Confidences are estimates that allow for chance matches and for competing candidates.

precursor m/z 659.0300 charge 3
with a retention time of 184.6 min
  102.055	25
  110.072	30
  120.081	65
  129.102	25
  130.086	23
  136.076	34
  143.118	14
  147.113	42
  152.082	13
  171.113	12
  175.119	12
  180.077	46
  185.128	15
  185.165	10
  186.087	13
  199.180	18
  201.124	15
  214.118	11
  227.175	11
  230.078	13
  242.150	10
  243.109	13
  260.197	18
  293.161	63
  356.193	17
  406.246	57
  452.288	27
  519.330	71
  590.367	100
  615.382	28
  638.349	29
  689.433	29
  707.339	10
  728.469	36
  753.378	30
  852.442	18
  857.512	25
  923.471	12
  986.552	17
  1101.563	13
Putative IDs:
1. (ac)-HILLAVANDEELNQLLK	99%
Monoisotopic mass: 1974.0786 Da
Share of listed intensity explained: 73%
Cleavages seen: 12 of 16
Fragment ions:
m/z 147.113: y1
m/z 260.197: y2
m/z 615.382: y5
m/z 728.469: y6
m/z 857.512: y7
m/z 986.552: y8
m/z 180.077: b1
m/z 293.161: b2
m/z 406.246: b3
m/z 519.330: b4
m/z 590.367: b5
m/z 689.433: b6
m/z 129.102: y1-H2O
m/z 130.086: y1-NH3
m/z 152.082: a1
m/z 143.118: internal AV-CO
m/z 171.113: internal AV
m/z 185.128: internal LA
m/z 186.087: internal AN
m/z 199.180: internal IL-CO
m/z 227.175: internal IL
m/z 230.078: internal ND
m/z 242.150: internal QL
m/z 243.109: internal NQ
m/z 356.193: internal LNQ
m/z 102.055: immonium E
m/z 110.072: immonium H

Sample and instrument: Species: Homo sapiens. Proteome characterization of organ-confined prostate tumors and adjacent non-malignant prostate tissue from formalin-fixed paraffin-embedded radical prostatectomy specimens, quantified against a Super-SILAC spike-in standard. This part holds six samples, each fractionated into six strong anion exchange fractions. Recorded for this sample: material: prostate tissue, FFPE radical prostatectomy; method: Super-SILAC spike-in standard, Q Exactive; extract: whole cell protein extract, FASP digest, SAX fractionation. Enzyme: trypsin. Fragmentation type: HCD.